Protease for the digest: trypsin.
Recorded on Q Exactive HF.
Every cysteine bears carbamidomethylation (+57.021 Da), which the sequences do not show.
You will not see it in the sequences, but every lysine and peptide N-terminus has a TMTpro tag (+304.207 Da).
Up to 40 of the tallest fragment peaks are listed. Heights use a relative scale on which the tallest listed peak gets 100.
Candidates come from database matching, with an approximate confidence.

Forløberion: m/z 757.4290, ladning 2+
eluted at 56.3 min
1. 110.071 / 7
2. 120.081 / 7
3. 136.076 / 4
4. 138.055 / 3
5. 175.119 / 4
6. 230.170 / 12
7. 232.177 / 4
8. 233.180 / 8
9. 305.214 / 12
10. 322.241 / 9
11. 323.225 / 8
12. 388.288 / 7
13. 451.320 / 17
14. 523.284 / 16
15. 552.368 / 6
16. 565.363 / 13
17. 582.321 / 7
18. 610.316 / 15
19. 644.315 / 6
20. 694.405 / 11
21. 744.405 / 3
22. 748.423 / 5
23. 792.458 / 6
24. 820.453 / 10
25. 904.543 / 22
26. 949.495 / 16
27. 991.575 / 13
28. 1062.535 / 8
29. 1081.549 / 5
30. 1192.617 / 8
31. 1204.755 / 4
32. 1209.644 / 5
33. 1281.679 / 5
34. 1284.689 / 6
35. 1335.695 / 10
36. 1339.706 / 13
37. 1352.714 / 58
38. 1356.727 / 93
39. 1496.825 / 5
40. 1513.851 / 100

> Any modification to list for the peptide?
Yes, list dioxidation on W1.

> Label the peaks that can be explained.
451.320 is y1 | 565.363 is y2 | 694.405 is y3 | 904.543 is y5 | 991.575 is y6 | 523.284 is b1 | 610.316 is b2 | 820.453 is b4 | 949.495 is b5 | 582.321 is a2 | 792.458 is a4 | 748.423 is p-H2O²⁺ | 1513.851 is p | 305.214 is cleaved tag

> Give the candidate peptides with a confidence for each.
1) W(diox)SPLENK - strong, 90%

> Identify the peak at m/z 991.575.
The ion observed at m/z 991.575 is y6. It represents the last 6 residues (SPLENK), charge 1+.

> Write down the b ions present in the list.
b1, b2, b4 and b5.